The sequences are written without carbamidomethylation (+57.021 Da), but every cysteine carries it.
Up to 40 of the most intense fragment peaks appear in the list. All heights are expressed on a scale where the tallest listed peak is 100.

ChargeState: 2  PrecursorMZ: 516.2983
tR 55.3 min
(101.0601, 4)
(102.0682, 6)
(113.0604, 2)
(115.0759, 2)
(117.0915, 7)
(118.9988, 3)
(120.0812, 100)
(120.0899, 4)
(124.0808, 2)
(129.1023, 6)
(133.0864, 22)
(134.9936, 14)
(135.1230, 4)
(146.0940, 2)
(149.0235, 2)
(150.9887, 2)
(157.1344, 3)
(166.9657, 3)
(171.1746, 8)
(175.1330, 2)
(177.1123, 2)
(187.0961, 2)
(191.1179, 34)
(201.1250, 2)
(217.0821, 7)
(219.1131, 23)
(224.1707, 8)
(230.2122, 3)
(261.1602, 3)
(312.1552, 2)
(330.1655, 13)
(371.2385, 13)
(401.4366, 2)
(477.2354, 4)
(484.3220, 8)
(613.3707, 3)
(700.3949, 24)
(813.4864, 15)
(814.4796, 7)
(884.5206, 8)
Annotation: {"120.0812": "F immonium", "135.1230": "y_1-H2O", "191.1179": "a_2", "201.1250": "int IS", "217.0821": "int SE", "219.1131": "b_2", "224.1707": "y_2", "261.1602": "int LF", "312.1552": "int ISE-H2O", "330.1655": "int ISE", "371.2385": "y_3", "477.2354": "int SELF", "484.3220": "y_4", "613.3707": "y_5", "700.3949": "y_6", "813.4864": "y_7", "884.5206": "y_8"}
Hits:
- FAISELFAK(+6) - high
Matched intensity: 71%
Cleavages seen: 7 of 8
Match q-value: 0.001
Organism: Mus musculus
Residues whose order the peaks leave open: A8-K9

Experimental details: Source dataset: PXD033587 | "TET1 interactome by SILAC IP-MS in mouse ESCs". In terms of species, the sample is from Mus musculus. The enzyme used for digestion was trypsin. Instrument: LTQ Orbitrap Velos (fragmentation by HCD).